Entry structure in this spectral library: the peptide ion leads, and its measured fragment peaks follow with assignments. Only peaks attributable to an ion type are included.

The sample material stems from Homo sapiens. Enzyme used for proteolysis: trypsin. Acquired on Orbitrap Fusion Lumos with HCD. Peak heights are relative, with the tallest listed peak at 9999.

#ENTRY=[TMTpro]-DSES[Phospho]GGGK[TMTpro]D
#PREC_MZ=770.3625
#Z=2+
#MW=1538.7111
721.373; 9999 parent-H3PO4++
420.241; 660 b1
737.410; 641 y5
1022.505; 589 y8-H3PO4
705.336; 535 b4-H3PO4
761.356; 289 parent-H2O++
636.315; 287 b3
654.855; 283 b8-H3PO4++
806.431; 255 y6-H3PO4
305.214; 201 whole tag
680.389; 163 y4
623.368; 154 y3
703.844; 145 b8++
1120.485; 136 y8
507.273; 123 b2
819.380; 117 b6-H3PO4
566.346; 112 y2
935.473; 106 y7-H3PO4
//
Match confidence: near certain

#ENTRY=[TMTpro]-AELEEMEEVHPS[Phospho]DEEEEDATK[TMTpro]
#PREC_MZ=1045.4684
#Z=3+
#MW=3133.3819
1013.142; 9999 parent-H3PO4+++ 13C
1265.588; 7509 b8
1364.656; 6908 b9
1535.701; 5888 y11-H3PO4
876.462; 5244 b5
1012.808; 4753 parent-H3PO4+++
623.404; 4038 y3
110.071; 3523 imm. H
1136.545; 2990 b7
451.319; 2983 y1
1438.644; 2661 y10-H3PO4
747.420; 2558 b4
1007.501; 2489 b6
751.361; 2248 b10++
1501.714; 2182 b10
552.367; 1908 y2
738.431; 1716 y4
836.883; 1499 y12-H3PO4++
505.294; 1496 b2
867.473; 1422 y5
996.516; 1413 y6
618.378; 1405 b3
376.251; 1162 b1
259.092; 1141 int. EE
1254.601; 1086 y8
1125.558; 1043 y7
768.354; 1016 y11-H3PO4++
235.118; 974 int. HP
305.214; 952 whole tag
1237.593; 919 a8
817.342; 859 y11++
891.911; 784 b13-H3PO4++
1336.662; 759 a9
1207.511; 699 b18-H3PO4++
1369.627; 692 y9
1473.719; 630 a10
885.872; 604 y12++
1633.675; 592 y11
390.132; 522 int. EEM
834.397; 517 b12-H3PO4++
1236.592; 508 y8-H2O
1039.463; 478 parent-H2O+++
1672.761; 467 y12-H3PO4
940.900; 464 b13++
261.090; 462 int. EM
241.081; 446 int. EE-H2O
//
Match confidence: near certain

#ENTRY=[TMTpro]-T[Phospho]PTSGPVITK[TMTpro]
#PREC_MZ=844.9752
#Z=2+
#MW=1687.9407
795.986; 9999 parent-H3PO4++
1203.722; 6371 y9
451.319; 2734 y1
552.367; 2206 y2
918.591; 1847 y6
861.569; 1490 y5
665.450; 1476 y3
1005.623; 1194 y7
305.214; 1142 whole tag
835.970; 754 parent-H2O++
1185.712; 664 y9-H2O
1039.606; 587 b8-H3PO4
486.228; 502 b1
//
Match confidence: near certain

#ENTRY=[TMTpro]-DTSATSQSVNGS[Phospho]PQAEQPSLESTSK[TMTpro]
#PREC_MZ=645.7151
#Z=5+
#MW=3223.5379
538.351; 9999 y2
679.357; 7255 b4
451.319; 6020 y1
726.430; 4333 y4
639.399; 3320 y3
780.404; 3205 b5
608.320; 3086 b3
590.310; 2420 b3-H2O
427.217; 2026 int. PSLE
855.473; 1827 y5
762.394; 1669 b5-H2O
167.081; 1402 int. PS-H2O
576.824; 1324 y8++
867.436; 1180 b6
189.086; 1179 int. TS
216.097; 1106 int. SQ
171.076; 973 int. TS-H2O
280.164; 964 int. PSL-H2O
521.288; 945 b2
1064.519; 939 b8-H2O
185.091; 829 int. PS
849.425; 790 b6-H2O
995.495; 763 b7
1152.641; 754 y8
420.241; 754 b1
651.362; 748 a4
161.091; 732 int. TS-CO
269.679; 692 y2++
226.118; 687 int. PQ
554.256; 668 int. PQAEQ
837.462; 657 y5-H2O
329.145; 649 int. QAE
298.175; 635 int. PSL
1082.528; 627 b8
157.096; 615 int. PS-CO
258.107; 598 int. EQ
968.557; 524 y6
243.133; 506 int. LE
240.097; 494 int. EQ-H2O
1295.640; 486 b10
//
Match confidence: near certain

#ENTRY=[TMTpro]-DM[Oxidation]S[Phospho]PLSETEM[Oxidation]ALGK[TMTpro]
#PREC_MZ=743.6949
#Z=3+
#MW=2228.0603
508.341; 9999 y2
621.425; 3874 y3
451.319; 3708 y1
944.410; 3071 b5
692.462; 2447 y4
636.297; 2165 b3-H3PO4
1013.431; 1697 b6-H2O
846.433; 1284 b5-H3PO4
1142.474; 948 b7-H2O
1062.507; 730 b7-H3PO4
420.241; 684 b1
213.086; 672 int. ET-H2O
775.498; 629 y5-CH4SO
839.497; 626 y5
1160.484; 618 b7
305.214; 616 whole tag
916.416; 606 a5
378.132; 566 int. TEM[Oxidation]
277.085; 564 int. EM[Oxidation]
219.079; 515 int. M[Oxidation]A
1243.521; 459 b8-H2O
734.274; 434 b3
217.081; 392 int. SE
191.084; 349 int. M[Oxidation]A-CO
880.412; 348 b5-CH4SO
259.074; 344 int. EM[Oxidation]-H2O
231.097; 336 int. ET
//
Match confidence: near certain

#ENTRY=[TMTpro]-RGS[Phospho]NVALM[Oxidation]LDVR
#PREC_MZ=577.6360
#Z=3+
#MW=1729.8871
274.187; 9999 y2
544.977; 2849 parent-H3PO4+++
556.303; 2429 parent-CH4SO+++
680.371; 1875 b10-H3PO4++
769.455; 1319 y7-CH4SO
485.245; 1299 b6++
175.119; 1240 y1
294.183; 1052 b3-H3PO4++
729.360; 984 b10++
449.727; 963 b5++
351.204; 916 b4-H3PO4++
541.787; 727 b7++
698.417; 693 y6-CH4SO
833.452; 674 y7
982.565; 599 y9-CH4SO
305.214; 530 whole tag
492.799; 500 b7-H3PO4++
585.334; 431 y5-CH4SO
436.257; 426 b6-H3PO4++
615.305; 398 b8++
257.160; 325 y2-NH3
762.416; 323 y6
868.523; 278 y8-CH4SO
400.738; 271 b5-H3PO4++
566.316; 260 b8-H3PO4++
1046.562; 247 y9
//
Match confidence: near certain